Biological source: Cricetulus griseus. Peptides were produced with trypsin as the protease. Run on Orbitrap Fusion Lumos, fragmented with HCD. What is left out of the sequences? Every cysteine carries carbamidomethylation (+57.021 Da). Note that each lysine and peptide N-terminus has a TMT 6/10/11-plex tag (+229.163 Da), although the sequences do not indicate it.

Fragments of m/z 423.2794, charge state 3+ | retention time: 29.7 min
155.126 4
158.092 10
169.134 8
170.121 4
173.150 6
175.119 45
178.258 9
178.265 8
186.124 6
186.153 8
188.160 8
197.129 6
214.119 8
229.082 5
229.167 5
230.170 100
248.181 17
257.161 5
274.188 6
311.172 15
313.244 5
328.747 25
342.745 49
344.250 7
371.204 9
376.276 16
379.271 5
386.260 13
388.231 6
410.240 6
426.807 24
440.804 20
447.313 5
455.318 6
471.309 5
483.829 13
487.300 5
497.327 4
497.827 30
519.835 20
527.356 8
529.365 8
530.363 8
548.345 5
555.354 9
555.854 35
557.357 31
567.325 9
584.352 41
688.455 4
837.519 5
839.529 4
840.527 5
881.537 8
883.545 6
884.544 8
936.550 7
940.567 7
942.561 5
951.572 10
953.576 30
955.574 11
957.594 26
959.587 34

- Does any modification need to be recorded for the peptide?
  Nope.

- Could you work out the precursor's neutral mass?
  1266.816 Da, the result of (m/z minus 1.00728) times 3.

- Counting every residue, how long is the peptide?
  The peptide has 7 residues.

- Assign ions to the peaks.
  y1 = 175.119 | y2 = 274.188 | y3 = 388.231 | y4 = 487.300 | y5 = 584.352 | y6++ = 471.309 | b2++ = 342.745 | b4++ = 440.804 | b5++ = 497.827 | y1-NH3 = 158.092 | y2-NH3 = 257.161 | y3-NH3 = 371.204 | y5-NH3 = 567.325 | int(PVN) = 311.172 | int(PVNV) = 410.240 | intact tag = 230.170

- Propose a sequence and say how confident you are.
  PKPVNVR (0.99)

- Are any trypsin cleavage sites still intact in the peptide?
  Zero missed sites.

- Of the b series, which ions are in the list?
  b2, b4 and b5.